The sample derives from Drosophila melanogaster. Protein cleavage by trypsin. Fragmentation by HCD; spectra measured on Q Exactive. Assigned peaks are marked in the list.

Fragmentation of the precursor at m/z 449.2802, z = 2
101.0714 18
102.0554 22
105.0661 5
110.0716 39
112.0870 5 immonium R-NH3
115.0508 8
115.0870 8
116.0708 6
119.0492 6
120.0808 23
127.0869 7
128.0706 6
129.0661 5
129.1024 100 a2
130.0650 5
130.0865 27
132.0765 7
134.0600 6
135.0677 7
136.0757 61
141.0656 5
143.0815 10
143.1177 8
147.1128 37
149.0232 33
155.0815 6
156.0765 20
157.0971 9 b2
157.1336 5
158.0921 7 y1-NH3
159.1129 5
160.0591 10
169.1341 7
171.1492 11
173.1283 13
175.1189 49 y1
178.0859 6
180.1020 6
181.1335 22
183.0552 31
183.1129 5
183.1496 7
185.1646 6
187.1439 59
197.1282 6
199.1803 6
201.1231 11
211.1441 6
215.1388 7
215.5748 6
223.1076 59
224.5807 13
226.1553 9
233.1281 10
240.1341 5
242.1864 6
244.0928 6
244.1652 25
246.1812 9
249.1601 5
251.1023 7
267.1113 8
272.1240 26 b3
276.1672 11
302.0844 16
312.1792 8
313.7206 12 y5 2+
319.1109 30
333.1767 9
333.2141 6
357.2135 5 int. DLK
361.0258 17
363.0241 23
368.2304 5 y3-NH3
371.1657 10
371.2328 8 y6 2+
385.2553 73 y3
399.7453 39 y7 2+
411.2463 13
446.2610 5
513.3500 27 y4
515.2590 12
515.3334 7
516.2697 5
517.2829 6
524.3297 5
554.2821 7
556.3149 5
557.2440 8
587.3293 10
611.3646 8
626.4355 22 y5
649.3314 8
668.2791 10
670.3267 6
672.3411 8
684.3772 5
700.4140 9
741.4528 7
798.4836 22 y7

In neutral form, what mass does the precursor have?
896.546 Da [(m/z − 1.00728) × 2].

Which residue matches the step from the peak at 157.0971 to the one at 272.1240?
A residue mass of 115.0269, that of aspartate (D), matches the observed gap of 115.0269.

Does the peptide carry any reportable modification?
None to report.

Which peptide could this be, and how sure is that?
* VGDLKPLR, 0.99